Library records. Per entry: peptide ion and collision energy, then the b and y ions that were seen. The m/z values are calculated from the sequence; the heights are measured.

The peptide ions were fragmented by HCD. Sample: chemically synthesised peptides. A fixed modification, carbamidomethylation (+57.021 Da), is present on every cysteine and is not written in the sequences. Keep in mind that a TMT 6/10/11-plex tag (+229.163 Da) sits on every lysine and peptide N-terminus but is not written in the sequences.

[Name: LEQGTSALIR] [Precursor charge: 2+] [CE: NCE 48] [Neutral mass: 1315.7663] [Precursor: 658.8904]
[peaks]
pk 175.119 100 y1
pk 288.203 11 y2
pk 343.254 36 b1
pk 401.287 6 y3
pk 472.297 39 b2
pk 559.356 5 y5
pk 600.355 20 b3
pk 657.377 17 b4
pk 660.404 3 y6
pk 717.425 6 y7
pk 758.425 14 b5
pk 845.457 33 b6
pk 916.494 13 b7
pk 974.527 5 y9
END

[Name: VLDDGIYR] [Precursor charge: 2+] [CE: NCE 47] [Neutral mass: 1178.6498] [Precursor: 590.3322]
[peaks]
pk 175.119 83 y1
pk 329.239 46 b1
pk 338.182 14 y2
pk 442.323 16 b2
pk 451.266 2 y3
pk 508.288 100 y4
pk 557.350 29 b3
pk 623.315 34 y5
pk 672.377 41 b4
pk 729.398 45 b5
pk 738.342 5 y6
pk 842.482 4 b6
pk 851.426 5 y7
END

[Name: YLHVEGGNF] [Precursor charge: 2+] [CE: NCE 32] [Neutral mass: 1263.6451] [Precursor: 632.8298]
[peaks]
pk 166.086 6 y1
pk 280.129 7 y2
pk 337.151 1 y3
pk 371.726 20 b4^2
pk 393.234 13 b1
pk 394.172 3 y4
pk 436.247 45 b5^2
pk 464.758 24 b6^2
pk 493.269 28 b7^2
pk 506.318 52 b2
pk 523.215 3 y5
pk 550.290 29 b8^2
pk 622.283 2 y6
pk 643.377 100 b3
pk 742.445 33 b4
pk 759.342 2 y7
pk 871.488 17 b5
pk 928.509 3 b6
pk 985.530 7 b7
pk 1099.573 2 b8
END

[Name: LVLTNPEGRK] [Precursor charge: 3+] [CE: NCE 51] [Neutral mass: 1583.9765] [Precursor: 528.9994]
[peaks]
pk 295.203 12 y3^2
pk 343.254 100 b1
pk 376.276 50 y1
pk 408.250 4 y5^2
pk 442.323 97 b2
pk 555.407 41 b3
pk 589.398 8 y3
pk 656.454 10 b4
pk 770.497 9 b5
pk 815.494 6 y5
pk 1030.584 4 y7
END

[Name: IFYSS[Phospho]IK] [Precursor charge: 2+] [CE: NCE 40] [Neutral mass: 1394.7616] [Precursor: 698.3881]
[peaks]
pk 343.254 100 b1
pk 376.276 65 y1
pk 489.360 33 y2
pk 490.323 65 b2
pk 653.386 46 b3
pk 740.418 10 b4
END

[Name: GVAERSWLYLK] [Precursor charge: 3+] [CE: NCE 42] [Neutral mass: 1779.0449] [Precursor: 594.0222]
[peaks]
pk 287.192 16 b1
pk 371.724 27 b5^2
pk 376.276 100 y1
pk 386.260 34 b2
pk 415.240 8 b6^2
pk 457.297 33 b3
pk 489.360 81 y2
pk 508.280 10 b7^2
pk 564.822 13 b8^2
pk 586.340 30 b4
pk 597.863 6 y7^2
pk 646.353 16 b9^2
pk 652.423 68 y3
pk 697.903 3 y9^2
pk 702.896 4 b10^2
pk 742.441 4 b5
pk 765.507 24 y4
pk 951.586 8 y5
pk 1038.619 9 y6
pk 1291.700 4 b9
END

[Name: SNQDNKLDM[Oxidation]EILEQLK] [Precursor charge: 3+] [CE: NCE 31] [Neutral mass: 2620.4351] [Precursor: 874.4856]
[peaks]
pk 317.202 5 b1
pk 376.276 38 y1
pk 489.360 17 y2
pk 559.304 5 b3
pk 573.319 10 b6^2
pk 617.418 21 y3
pk 629.861 17 b7^2
pk 674.331 29 b4
pk 687.375 100 b8^2
pk 746.461 24 y4
pk 760.893 2 b9^2
pk 788.374 2 b5
pk 825.414 19 b10^2
pk 859.545 29 y5
pk 881.956 26 b11^2
pk 938.498 17 b12^2
pk 972.629 12 y6
pk 974.563 24 y12^2
pk 1003.019 14 b13^2
pk 1067.049 12 b14^2
pk 1101.672 5 y7
pk 1123.591 10 b15^2
pk 1248.707 14 y8
pk 1363.734 2 y9
pk 1373.743 5 b8
END